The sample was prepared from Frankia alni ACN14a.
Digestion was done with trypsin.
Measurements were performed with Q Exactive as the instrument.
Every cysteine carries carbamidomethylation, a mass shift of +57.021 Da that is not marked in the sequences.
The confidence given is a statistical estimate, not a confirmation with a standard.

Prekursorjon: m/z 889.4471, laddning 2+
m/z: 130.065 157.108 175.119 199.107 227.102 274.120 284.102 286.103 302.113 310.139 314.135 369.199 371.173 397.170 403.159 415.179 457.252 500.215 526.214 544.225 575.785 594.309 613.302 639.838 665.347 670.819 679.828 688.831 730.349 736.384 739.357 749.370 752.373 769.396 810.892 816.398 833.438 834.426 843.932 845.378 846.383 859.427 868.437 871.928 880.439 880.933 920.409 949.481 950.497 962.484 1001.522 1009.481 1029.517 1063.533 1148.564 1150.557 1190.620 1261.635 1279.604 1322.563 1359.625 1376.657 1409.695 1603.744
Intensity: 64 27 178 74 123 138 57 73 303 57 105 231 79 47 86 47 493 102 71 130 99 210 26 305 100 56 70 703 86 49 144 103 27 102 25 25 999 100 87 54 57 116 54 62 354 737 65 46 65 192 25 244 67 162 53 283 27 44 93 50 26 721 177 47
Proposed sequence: CPIEIRPYPPGEHGR
Confidence: confident, 99%
Elemental formula: C78H120N24O22S; Matched intensity: 30%; Cleavages seen: 7 of 14; Taxon: Frankia alni; Observed mass: 1776.880 Da
Labelled peaks:
  157.108 y1-H2O
  175.119 y1
  369.199 y3
  371.173 b3
  500.215 b4
  613.302 b5
  639.838 y11²⁺
  749.370 y7
  752.373 b6-NH3
  769.396 b6
  880.439 precursor-H2O²⁺
  880.933 precursor-NH3²⁺
  1001.522 a8
  1009.481 y9
  1029.517 b8
  1148.564 y10-NH3
  1261.635 y11-NH3
  1409.695 b12
  1603.744 b14
Likely also present: DWTPESTEPAAHPNAR, charge 2, m/z 889.90; its peaks: b2 302.113, b3 403.159, y4 457.252, y5 594.309, y6 665.347, y7 736.384, y8 833.438, y9 962.484, y10 1063.533, y11 1150.557, y12 1279.604, b12 1322.563, y13 1376.657